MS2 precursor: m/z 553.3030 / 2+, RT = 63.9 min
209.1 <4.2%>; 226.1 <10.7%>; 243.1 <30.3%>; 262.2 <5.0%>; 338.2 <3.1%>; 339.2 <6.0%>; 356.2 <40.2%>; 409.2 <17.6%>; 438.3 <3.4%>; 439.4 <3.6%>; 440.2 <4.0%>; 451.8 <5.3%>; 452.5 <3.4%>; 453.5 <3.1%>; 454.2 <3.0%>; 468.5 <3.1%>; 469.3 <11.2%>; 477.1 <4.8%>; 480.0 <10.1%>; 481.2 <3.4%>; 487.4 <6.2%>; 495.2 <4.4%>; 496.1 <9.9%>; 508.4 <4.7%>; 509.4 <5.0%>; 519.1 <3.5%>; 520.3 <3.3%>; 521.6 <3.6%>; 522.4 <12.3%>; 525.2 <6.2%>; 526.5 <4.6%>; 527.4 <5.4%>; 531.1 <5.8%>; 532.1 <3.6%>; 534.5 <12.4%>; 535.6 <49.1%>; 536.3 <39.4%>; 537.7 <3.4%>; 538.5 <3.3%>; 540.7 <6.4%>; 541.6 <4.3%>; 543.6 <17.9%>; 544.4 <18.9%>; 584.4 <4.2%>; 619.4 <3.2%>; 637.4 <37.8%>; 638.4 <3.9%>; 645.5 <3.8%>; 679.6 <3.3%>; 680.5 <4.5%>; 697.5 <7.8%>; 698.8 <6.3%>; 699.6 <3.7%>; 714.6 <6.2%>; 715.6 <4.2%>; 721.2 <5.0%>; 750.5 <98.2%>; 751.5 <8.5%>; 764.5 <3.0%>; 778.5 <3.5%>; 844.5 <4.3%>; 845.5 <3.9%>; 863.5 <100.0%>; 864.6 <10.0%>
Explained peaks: y2 +SR (262.2); y3 +F (409.2); y4 +I (522.4); y5 +D (637.4); y6 +I (750.5); y7 +I (863.5); b2 +NQ (243.1); b3 +I (356.2); b4 +I (469.3); b5 +D (584.4); b6 +I (697.5); b7 +F (844.5); y5-H2O (619.4); b2-NH3 (226.1); b3-H2O (338.2); b3-NH3 (339.2); precursor-H2O++ (544.4); y5 isotope (638.4); y6 isotope (751.5); y7 isotope (864.6)
Assignment: NQIIDIFSR, 99%
Modified residues: none
Monoisotopic mass: 1104.5928 Da
Precursor mass error: -1.2 ppm
Bonds covered: 6 of 8
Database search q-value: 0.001
Neutral mass: 1104.591 Da
Order not shown by the fragments: N1-Q2, S8-R9

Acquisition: Cleaved with trypsin. Instrument: LTQ Orbitrap Velos; fragmentation: CID. MS2 resolution: low (0.5 m/z tolerance).